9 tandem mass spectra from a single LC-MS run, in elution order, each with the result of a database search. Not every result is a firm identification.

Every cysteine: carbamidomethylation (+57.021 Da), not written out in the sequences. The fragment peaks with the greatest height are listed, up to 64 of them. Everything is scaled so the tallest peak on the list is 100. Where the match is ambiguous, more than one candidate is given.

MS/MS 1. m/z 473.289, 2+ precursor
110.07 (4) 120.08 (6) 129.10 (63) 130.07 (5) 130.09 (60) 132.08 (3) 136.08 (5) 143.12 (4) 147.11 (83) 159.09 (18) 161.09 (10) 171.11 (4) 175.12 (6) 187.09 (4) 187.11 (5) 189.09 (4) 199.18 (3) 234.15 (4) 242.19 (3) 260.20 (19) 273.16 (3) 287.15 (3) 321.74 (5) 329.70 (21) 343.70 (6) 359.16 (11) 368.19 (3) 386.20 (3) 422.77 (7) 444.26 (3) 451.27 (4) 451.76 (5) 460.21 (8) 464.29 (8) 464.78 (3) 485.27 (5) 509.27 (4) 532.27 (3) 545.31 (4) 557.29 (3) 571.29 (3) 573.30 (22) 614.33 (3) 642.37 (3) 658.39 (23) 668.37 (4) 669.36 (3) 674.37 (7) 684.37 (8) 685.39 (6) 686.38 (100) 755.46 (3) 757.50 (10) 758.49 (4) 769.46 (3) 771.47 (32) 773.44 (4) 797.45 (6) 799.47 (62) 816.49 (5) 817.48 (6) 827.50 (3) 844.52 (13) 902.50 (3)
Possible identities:
- TSDRLLIK, probability 0.99
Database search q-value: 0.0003
Precursor neutral mass: 944.563 Da
Peak annotations:
129.10,y1-H2O
130.09,y1-NH3
147.11,y1
161.09,a2
189.09,b2
242.19,y2-H2O
260.20,y2
287.15,b5(2+)
321.74,y5(2+)
343.70,b6(2+)
359.16,int. SDR
422.77,y7(2+)
460.21,b4
464.29,p-H2O(2+)
464.78,p-NH3(2+)
545.31,a5
573.30,b5
658.39,a6
668.37,b6-H2O
669.36,b6-NH3
686.38,b6
757.50,y6
771.47,a7
799.47,b7
827.50,y7-NH3
844.52,y7

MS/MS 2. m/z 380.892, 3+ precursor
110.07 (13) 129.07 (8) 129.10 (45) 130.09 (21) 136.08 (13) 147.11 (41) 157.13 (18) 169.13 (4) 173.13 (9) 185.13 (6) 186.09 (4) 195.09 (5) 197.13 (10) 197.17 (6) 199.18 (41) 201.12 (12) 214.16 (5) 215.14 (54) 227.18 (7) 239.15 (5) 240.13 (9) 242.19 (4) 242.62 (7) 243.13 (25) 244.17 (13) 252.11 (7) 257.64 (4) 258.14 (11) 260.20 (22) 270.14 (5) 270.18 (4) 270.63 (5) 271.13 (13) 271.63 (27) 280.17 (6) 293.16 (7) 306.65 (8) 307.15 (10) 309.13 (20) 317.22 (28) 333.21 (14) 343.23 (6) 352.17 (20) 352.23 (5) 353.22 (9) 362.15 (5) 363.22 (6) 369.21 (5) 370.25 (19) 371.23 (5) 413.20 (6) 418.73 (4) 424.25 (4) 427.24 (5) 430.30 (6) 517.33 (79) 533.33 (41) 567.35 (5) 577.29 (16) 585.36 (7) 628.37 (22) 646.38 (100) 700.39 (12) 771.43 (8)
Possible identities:
- KQLADET(-18.01)LLK, probability 0.65
- KQLADE(-18.01)TLLK, probability 0.20
Localization is not certain.
Precursor neutral mass: 1139.654 Da
Peak annotations (top candidate):
129.10,y1-H2O
130.09,y1-NH3
147.11,y1
239.15,b2-H2O
240.13,b2-NH3
242.19,y2-H2O
260.20,y2
270.14,b5-NH3(2+)
352.23,b3-H2O
353.22,b3-NH3
370.25,b3
424.25,b4-NH3
567.35,y5-H2O
585.36,y5
700.39,y6
771.43,y7

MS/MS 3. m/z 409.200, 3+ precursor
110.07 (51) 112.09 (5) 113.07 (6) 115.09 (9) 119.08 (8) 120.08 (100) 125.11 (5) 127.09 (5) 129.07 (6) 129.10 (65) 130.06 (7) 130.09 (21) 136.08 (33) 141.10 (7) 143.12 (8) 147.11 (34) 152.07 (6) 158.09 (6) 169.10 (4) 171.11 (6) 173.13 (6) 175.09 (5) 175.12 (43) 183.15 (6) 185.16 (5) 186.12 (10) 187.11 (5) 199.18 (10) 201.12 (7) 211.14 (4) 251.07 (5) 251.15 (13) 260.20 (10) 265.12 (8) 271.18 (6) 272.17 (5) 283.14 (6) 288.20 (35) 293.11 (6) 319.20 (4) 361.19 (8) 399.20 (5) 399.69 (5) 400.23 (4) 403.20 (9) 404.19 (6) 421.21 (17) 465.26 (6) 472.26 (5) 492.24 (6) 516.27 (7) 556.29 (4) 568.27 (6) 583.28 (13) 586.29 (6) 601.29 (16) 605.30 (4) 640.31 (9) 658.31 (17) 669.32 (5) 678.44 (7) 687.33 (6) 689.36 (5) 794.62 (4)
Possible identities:
- KYEFGES(-18.01)DLR, probability 0.45
- KYEFGESD(-18.01)LR, probability 0.35
- KYEFGE(-18.01)SDLR, probability 0.10
Localization is not certain.
Precursor neutral mass: 1224.578 Da
Peak annotations (top candidate):
112.09,imm. R-NH3
120.08,imm. F
136.08,imm. Y
158.09,y1-NH3
175.12,y1
265.12,int. YE-CO
271.18,y2-NH3
288.20,y2
293.11,int. YE
403.20,y7(2+)
404.19,b3-NH3
421.21,b3
568.27,b4
583.28,y5-H2O
601.29,y5
640.31,y6-H2O
658.31,y6

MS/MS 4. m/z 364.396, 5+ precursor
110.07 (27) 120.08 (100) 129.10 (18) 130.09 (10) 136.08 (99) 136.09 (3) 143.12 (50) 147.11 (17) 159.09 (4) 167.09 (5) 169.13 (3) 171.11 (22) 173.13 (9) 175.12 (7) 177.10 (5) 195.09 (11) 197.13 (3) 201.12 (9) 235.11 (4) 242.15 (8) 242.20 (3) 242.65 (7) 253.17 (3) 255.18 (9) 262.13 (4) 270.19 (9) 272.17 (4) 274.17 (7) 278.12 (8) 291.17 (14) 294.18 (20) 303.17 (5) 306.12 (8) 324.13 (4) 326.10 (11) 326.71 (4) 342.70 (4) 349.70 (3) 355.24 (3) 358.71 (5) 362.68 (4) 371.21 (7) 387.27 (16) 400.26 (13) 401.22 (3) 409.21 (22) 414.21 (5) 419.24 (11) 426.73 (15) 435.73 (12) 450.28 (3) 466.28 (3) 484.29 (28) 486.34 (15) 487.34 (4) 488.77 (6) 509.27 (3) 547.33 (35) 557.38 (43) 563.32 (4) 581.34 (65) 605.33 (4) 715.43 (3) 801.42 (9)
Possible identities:
- RILT(-18.01)DYGFEGHPFRK, probability 0.60
- RILTD(-18.01)YGFEGHPFRK, probability 0.25
Localization is not certain.
Precursor neutral mass: 1816.944 Da
Peak annotations (top candidate):
110.07,imm. H
120.08,imm. F
129.10,y1-H2O
130.09,y1-NH3
136.08,imm. Y
147.11,y1
167.09,int. GH-CO
169.13,int. LT(-18.01)-CO
195.09,int. GH
197.13,int. LT(-18.01)
242.20,a2
253.17,b2-NH3
270.19,b2
274.17,y4(2+)
291.17,b5(2+)
306.12,int. EGH-H2O
324.13,int. EGH
342.70,y5(2+)
401.22,b7(2+)
426.73,y7-H2O(2+)
435.73,y7(2+)
450.28,y3
509.27,y8(2+)
547.33,y4
563.32,b5-H2O
581.34,b5
801.42,b7

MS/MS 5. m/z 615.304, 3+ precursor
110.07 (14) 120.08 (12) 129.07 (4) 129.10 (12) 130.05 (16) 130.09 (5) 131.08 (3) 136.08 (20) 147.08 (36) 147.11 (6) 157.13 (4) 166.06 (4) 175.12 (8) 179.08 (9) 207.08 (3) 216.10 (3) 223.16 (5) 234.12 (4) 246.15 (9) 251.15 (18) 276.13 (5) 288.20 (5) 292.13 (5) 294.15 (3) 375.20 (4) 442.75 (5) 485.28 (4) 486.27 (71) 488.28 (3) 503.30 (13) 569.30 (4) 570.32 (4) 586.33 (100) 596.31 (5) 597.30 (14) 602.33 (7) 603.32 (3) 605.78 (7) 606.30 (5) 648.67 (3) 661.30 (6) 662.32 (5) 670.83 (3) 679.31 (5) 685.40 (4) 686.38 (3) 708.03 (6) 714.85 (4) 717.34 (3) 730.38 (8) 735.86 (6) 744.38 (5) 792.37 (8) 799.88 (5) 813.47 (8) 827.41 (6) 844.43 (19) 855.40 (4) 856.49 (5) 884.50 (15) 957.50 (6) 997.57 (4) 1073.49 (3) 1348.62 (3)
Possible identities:
- LHSFESHKDEIFQVQ, probability 0.90
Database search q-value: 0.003
Precursor neutral mass: 1842.890 Da
Peak annotations:
110.07,imm. H
120.08,imm. F
129.07,y1-H2O
130.05,y1-NH3
147.08,y1
223.16,a2
234.12,b4-H2O(2+)
246.15,y2
251.15,b2
375.20,int. FQV
605.78,b10(2+)
662.32,b11(2+)
735.86,b12(2+)
799.88,b13(2+)

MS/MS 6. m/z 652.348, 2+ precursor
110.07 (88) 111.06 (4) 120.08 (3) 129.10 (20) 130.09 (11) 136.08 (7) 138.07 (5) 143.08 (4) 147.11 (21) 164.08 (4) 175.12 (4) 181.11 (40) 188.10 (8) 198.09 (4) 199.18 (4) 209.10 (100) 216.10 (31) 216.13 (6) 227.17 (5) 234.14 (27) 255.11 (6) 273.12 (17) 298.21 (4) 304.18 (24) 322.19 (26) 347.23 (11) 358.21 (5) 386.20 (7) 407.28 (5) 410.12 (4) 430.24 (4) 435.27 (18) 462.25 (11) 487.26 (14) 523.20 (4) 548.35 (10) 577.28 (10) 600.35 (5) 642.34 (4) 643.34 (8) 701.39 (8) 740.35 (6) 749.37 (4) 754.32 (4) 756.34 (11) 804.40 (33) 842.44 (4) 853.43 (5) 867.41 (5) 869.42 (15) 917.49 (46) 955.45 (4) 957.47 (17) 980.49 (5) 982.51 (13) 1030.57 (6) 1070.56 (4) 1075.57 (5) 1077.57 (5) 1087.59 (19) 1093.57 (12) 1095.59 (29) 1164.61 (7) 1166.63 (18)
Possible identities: no reliable match
Precursor neutral mass: 1302.681 Da

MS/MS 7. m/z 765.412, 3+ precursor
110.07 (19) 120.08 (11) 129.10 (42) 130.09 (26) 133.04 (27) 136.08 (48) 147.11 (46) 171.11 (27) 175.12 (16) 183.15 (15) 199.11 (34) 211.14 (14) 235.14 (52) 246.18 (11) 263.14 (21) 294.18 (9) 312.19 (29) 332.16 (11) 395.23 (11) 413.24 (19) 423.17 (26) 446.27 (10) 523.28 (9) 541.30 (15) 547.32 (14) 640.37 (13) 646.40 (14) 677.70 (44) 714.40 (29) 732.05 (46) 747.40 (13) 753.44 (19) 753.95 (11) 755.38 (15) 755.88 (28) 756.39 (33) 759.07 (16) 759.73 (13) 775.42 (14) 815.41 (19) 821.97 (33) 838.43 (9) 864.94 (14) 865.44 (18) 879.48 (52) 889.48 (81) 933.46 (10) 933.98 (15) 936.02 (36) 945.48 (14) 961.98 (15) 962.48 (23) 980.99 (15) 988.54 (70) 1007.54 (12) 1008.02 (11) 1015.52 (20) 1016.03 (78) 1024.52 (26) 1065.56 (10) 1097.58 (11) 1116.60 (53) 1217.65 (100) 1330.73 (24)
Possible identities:
- VYCIDHTYTTIRVPVAASVK picked at isotope +1, probability 0.90
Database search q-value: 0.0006
Precursor neutral mass: 2293.214 Da (M+1 peak)
Peak annotations:
110.07,imm. H
129.10,y1-H2O
130.09,y1-NH3
133.04,imm. C(cam)
136.08,imm. Y
147.11,y1
235.14,a2
246.18,y2
263.14,b2
423.17,b3
677.70,y18(3+)
732.05,y19(3+)
753.44,y14(2+)
759.07,p-H2O(3+)
821.97,y15(2+)
879.48,y16(2+)
936.02,y17(2+)
945.48,b16(2+)
980.99,b17(2+)
1007.54,y18-NH3(2+)
1015.52,b18-H2O(2+)
1016.03,y18(2+)
1024.52,b18(2+)
1065.56,b19-NH3(2+)
1097.58,y19(2+)

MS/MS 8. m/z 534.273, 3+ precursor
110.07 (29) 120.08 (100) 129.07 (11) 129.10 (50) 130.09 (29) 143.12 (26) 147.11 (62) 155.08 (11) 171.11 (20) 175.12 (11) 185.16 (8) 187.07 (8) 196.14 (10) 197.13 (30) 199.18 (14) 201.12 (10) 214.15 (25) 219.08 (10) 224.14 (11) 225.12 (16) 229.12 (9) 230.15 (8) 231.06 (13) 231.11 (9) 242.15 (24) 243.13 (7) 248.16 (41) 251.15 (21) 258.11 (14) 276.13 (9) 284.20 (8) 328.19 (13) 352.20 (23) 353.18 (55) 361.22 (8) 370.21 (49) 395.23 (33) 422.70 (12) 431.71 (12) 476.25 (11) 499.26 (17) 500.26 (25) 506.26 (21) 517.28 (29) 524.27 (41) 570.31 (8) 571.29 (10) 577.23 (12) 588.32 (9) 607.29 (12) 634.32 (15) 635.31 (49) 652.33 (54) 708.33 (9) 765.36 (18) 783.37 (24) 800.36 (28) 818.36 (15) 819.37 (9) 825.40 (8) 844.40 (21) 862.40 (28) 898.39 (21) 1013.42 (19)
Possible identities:
- KTFEQALTGAFMSAV, probability 0.75
- QLEEKKHAMQETK picked at isotope +1, probability 0.10
Another sequence also explains some of the peaks.
Precursor neutral mass: 1599.797 Da
Peak annotations (top candidate):
120.08,imm. F
171.11,y2-H2O
230.15,b2
276.13,int. GAF
353.18,b6(2+)
506.26,b4
524.27,b10(2+)
607.29,y6-H2O
634.32,b5
765.36,y8-H2O
783.37,y8

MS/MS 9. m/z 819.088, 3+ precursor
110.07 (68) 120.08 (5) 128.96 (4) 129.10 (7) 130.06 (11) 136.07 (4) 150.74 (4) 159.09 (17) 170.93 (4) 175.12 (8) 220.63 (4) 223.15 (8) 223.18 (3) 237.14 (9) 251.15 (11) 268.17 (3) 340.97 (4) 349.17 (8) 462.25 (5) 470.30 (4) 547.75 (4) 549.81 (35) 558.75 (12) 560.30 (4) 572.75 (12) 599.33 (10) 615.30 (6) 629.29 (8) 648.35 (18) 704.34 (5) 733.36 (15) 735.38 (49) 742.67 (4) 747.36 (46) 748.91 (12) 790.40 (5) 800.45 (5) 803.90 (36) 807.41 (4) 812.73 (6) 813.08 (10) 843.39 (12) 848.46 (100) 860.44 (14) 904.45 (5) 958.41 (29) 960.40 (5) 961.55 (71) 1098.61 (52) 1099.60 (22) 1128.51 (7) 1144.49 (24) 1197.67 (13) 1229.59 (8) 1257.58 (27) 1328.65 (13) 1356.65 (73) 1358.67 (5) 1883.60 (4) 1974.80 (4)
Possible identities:
- WRQWADDWLVHLISPNVYR picked at isotope +1, probability 0.99
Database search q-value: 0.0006
Precursor neutral mass: 2454.242 Da (M+1 peak)
Peak annotations:
110.07,imm. H
136.07,imm. Y
159.09,imm. W
175.12,y1
223.15,int. HL-CO
237.14,int. VH
251.15,int. HL
549.81,y9(2+)
572.75,b8(2+)
599.33,y10(2+)
629.29,b9(2+)
648.35,y5
735.38,y6
747.36,b11(2+)
748.91,y12(2+)
803.90,b12(2+)
813.08,p-NH3(3+)
843.39,b6
848.46,y7
860.44,b13(2+)
958.41,b7
961.55,y8
1098.61,y9
1144.49,b8
1197.67,y10
1229.59,a9
1257.58,b9
1328.65,a10
1356.65,b10

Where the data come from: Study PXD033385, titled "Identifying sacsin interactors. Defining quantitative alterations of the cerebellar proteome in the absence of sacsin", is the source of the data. Organisms in this study: Homo sapiens and Mus musculus. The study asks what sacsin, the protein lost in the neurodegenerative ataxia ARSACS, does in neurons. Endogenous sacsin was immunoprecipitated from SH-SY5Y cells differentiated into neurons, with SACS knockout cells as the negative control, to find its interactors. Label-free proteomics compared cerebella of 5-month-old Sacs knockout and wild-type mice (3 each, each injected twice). Mouse cerebellum lysed in 8 M urea, in-solution trypsin digestion, label-free nLC-ESI-MS/MS on Orbitrap Exploris 480; sacsin immunoprecipitation eluates from differentiated SH-SY5Y cells analysed on Q Exactive HF. The sample: strain: C57BL/6; material: cerebellum; genotype: Sacs knockout; extract: whole tissue lysate (8 M urea); method: Orbitrap Exploris 480. The protease used was trypsin. Frag. method: HCD.